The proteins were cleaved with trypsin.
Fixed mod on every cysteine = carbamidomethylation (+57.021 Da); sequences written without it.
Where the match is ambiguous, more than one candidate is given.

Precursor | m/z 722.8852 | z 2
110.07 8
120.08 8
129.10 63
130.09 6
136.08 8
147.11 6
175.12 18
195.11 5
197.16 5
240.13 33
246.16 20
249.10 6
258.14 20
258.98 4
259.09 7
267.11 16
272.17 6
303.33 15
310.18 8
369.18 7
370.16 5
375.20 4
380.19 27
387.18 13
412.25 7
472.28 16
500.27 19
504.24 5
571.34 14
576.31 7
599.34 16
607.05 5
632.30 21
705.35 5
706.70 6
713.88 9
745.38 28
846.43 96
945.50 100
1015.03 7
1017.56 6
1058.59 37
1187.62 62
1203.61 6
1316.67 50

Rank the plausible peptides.
KEEIVTLQET[Formyl]AR 90%

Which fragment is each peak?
{"y8": 945.50, "y7": 846.43, "y10": 1187.62, "y11": 1316.67, "y9": 1058.59, "b2-H2O": 240.13, "y6": 745.38, "y5": 632.30, "y2": 246.16, "b2": 258.14, "b4": 500.27, "y1": 175.12, "b5": 599.34, "a4": 472.28, "a5": 571.34, "b3": 387.18, "parent-H2O++": 713.88, "int(EE)": 259.09, "b3-H2O": 369.18, "y4": 504.24, "b3-NH3": 370.16, "y3": 375.20}

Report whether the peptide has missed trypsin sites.
1 missed: after K1.